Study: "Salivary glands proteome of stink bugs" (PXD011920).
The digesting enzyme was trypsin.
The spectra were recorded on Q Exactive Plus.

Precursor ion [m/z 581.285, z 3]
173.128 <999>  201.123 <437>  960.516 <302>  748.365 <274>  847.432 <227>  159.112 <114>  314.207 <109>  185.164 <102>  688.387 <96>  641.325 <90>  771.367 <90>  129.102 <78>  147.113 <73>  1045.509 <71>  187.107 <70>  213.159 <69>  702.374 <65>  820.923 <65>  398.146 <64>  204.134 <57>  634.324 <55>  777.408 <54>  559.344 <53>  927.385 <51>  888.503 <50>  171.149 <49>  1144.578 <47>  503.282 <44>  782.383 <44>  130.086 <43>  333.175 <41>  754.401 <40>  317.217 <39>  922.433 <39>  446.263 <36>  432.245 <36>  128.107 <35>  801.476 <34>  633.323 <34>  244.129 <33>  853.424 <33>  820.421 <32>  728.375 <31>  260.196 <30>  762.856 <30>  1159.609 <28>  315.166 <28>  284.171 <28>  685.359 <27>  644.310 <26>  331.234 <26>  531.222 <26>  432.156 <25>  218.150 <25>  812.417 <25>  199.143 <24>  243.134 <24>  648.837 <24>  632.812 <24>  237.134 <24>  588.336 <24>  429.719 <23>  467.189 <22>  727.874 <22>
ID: SLMEHVDDLNQEAIK (very high, 99%)
Modified residues: none; Molecular formula: C73H120N20O27S; Intensity explained: 48%; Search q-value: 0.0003; Order not shown by the fragments: S1-L2, M3-E4, Q11-E12
Peak labels: a2 173.128 | b2 201.123 | y3-NH3 314.207 | y11²⁺ 641.325 | y13²⁺ 771.367 | y1-H2O 129.102 | y1 147.113 | y9 1045.509 | y6 702.374 | internal MEH 398.146 | b8 927.385 | y10 1144.578 | y1-NH3 130.086 | y2 260.196 | y13-NH3²⁺ 762.856 | y3 331.234 | y11-NH3²⁺ 632.812 | internal HV 237.134 | y5 588.336 | internal HVDD 467.189